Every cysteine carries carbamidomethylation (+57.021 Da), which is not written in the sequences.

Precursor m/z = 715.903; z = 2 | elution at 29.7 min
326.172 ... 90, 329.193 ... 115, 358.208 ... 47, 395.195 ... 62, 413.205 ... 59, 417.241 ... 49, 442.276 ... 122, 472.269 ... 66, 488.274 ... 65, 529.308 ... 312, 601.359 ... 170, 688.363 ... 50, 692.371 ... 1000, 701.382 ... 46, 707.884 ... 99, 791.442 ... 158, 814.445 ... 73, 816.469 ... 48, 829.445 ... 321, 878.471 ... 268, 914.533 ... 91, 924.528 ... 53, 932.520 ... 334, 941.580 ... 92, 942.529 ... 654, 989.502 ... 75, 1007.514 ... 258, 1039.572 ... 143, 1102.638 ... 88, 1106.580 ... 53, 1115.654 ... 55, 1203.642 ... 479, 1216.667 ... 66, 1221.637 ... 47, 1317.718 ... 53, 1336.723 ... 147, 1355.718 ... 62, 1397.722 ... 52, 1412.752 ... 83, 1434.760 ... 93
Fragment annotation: 417.241 [y3 +ELR]; 488.274 [y4 +A]; 601.359 [y5 +L]; 932.520 [y7 +W(+31.99)I]; 1102.638 [y9 +GI]; 1216.667 [y10 +N]; 1317.718 [y11 +T]
Ranking:
1. LTNGIW(+31.99)ILAELR (low)

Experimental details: Material from Mus musculus was analysed. The sample: extract: BONCAT-labelled protein enrichment (DBCO beads). Proteins were cut into peptides with trypsin. Instrument used: timsTOF Pro.